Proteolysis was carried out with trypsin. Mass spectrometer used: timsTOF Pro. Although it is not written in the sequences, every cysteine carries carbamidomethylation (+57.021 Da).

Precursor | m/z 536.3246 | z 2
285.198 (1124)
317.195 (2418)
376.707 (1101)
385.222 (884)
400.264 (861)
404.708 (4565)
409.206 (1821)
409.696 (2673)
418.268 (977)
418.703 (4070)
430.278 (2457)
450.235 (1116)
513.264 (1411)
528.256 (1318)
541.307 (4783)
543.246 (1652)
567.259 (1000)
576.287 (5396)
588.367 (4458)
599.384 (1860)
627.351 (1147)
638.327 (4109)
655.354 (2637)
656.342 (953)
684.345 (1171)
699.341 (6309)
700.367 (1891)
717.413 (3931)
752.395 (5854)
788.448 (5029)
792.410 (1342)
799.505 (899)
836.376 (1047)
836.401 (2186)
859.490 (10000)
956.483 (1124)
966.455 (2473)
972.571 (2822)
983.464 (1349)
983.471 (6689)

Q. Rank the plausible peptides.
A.
  VLAAEGLASLK (confidence 99%)

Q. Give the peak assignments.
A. y4 at 418.27 | b6 at 541.31 | y6 at 588.37 | y7 at 717.41 | y8 at 788.45 | y9 at 859.49 | y10 at 972.57

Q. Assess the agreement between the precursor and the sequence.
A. The expected m/z is 536.3241, making the error +1.0 ppm.

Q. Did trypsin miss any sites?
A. None were missed.

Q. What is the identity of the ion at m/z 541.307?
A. Peak at m/z 541.307, assigned b6: the first 6 residues (VLAAEG), charge 1+.

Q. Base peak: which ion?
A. m/z 859.490 is due to y9, that is, the last 9 residues (AAEGLASLK), charge 1+.